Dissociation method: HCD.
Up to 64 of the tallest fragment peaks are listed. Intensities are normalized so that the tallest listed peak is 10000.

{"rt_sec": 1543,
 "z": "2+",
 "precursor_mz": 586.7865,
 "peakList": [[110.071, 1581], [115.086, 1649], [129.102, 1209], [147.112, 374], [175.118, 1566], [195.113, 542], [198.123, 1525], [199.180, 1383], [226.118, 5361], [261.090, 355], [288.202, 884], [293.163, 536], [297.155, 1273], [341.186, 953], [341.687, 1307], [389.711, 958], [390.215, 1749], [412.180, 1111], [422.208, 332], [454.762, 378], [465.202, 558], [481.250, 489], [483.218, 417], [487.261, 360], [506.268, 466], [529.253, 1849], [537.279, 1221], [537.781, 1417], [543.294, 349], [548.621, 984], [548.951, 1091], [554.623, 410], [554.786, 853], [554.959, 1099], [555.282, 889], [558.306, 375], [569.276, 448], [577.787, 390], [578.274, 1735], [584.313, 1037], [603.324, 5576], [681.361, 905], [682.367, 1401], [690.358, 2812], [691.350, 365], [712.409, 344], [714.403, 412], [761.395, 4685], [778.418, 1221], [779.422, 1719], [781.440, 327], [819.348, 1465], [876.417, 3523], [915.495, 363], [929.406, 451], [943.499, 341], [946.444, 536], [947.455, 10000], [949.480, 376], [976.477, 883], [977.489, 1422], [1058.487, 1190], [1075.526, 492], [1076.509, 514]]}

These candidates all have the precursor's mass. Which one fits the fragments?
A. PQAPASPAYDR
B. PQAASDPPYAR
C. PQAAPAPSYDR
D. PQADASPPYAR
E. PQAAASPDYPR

Selected: D, PQADASPPYAR. b and y ions with a match: 6 for A, 8 for B, 6 for C, 12 for D and 6 for E.

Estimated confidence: 99%
Peak labels:
| m/z | ion |
|---|---|
| 175.118 | y1 |
| 195.113 | int PP |
| 198.123 | a2 |
| 226.118 | b2 |
| 297.155 | b3 |
| 412.180 | b4 |
| 465.202 | b5-H2O |
| 483.218 | b5 |
| 506.268 | y4 |
| 529.253 | y10-H2O^2 |
| 577.787 | parent-H2O^2 |
| 578.274 | parent-NH3^2 |
| 603.324 | y5 |
| 690.358 | y6 |
| 761.395 | y7 |
| 876.417 | y8 |
| 947.455 | y9 |
| 1058.487 | y10-NH3 |
| 1075.526 | y10 |